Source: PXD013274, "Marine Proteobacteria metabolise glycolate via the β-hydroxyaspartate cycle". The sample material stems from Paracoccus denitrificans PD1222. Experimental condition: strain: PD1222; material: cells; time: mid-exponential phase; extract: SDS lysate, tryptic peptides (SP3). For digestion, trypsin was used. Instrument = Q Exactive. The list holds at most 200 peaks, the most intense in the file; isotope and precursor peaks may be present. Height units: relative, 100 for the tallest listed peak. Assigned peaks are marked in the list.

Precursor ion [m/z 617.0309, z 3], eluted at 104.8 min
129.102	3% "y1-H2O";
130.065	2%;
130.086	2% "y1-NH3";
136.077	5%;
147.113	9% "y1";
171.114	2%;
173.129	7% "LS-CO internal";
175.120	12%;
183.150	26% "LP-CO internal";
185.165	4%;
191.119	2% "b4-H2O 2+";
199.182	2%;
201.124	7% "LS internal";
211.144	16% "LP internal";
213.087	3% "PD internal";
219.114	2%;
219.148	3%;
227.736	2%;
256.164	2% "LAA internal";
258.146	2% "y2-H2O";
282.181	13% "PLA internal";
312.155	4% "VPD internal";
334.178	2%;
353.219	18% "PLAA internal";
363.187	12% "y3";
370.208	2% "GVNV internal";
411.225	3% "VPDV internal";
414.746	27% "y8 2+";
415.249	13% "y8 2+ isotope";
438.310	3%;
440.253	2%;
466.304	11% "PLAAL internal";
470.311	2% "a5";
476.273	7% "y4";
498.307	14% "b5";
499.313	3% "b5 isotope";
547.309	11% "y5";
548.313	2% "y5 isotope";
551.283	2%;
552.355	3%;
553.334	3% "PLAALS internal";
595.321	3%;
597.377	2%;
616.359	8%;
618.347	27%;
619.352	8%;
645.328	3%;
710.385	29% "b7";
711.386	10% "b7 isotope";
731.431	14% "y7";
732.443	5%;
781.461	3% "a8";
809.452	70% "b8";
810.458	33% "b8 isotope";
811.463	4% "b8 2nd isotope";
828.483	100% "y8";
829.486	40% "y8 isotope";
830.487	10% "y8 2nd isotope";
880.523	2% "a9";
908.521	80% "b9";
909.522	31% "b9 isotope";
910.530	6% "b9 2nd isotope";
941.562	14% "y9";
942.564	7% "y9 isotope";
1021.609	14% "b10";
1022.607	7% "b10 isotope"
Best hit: KGVNVPDVVLPLAALSEK (prob. 0.99)
Mods: none | Molecular formula: C84H145N21O25 | Theoretical neutral mass: 1848.0720 Da | Mass error: -0.6 ppm | Matched intensity: 87% | Bond coverage: 10 of 17 | Protein match: Pyruvate kinase (Pden_2276, A1B4C4) | Residues: 157-174 | Organism: Paracoccus denitrificans | Order not fixed by the main ion series: K1-V5, P6-D7, L12-A13, S16-E17